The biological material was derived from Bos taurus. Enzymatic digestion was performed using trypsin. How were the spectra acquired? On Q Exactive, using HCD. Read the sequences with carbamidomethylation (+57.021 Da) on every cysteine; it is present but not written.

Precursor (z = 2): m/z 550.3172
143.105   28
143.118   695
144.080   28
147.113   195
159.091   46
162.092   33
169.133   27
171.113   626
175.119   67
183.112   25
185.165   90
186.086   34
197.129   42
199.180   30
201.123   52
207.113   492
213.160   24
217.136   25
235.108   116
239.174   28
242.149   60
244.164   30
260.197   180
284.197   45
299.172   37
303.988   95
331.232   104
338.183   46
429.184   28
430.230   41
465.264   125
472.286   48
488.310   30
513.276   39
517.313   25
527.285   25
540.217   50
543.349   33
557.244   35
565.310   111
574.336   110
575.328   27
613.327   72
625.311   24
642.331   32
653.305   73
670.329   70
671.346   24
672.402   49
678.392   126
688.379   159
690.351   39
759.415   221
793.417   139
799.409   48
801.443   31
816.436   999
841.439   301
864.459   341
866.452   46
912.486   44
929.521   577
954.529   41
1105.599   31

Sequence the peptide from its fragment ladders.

Neutral precursor mass: 1098.620 Da, from m/z 550.3172 at charge 2+.

y ladder, read from the C-terminal end, beginning with water plus a proton (19.018):
y1 147.113: +128.095 = K
y2 260.197: +113.084 = L/I
y3 331.232: +71.035 = A
y4 517.313: +186.081 = W
y5 574.336: +57.023 = G
y6 688.379: +114.043 = N
y7 759.415: +71.036 = A
y8 816.436: +57.021 = G
y9 929.521: +113.085 = L/I
How far from the last y ion to MH+? 170.11 = a gap (could be A + V, or G + L/I, in either order)

b series, reading in from the N-terminus, initial value a proton (1.007):
b2 171.113: +170.106 = a gap (could be A + V, or G + L/I, in either order)
b3 284.197: +113.084 = L/I

These steps get as far as [gap 170.106]LGANGWALK, leaving the gaps open. Leu and Ile weigh the same, so both are written L.

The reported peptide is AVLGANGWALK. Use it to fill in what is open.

- AV: calculated 170.106, observed 170.106
Whole peptide: calculated 1098.619 Da, measured 1098.620.

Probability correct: 99%
Peak labels: a2 = 143.118, y1 = 147.113, imm. W = 159.091, b2 = 171.113, int(VL-CO) = 185.165, int(AN) = 186.086, int(VL) = 213.160, int(LGA) = 242.149, y2 = 260.197, b3 = 284.197, y3 = 331.232, y9^2 = 465.264, y4 = 517.313, b7-H2O = 565.310, y5 = 574.336, y6-NH3 = 671.346, y6 = 688.379, y7 = 759.415, y8-NH3 = 799.409, y8 = 816.436, y9-NH3 = 912.486, y9 = 929.521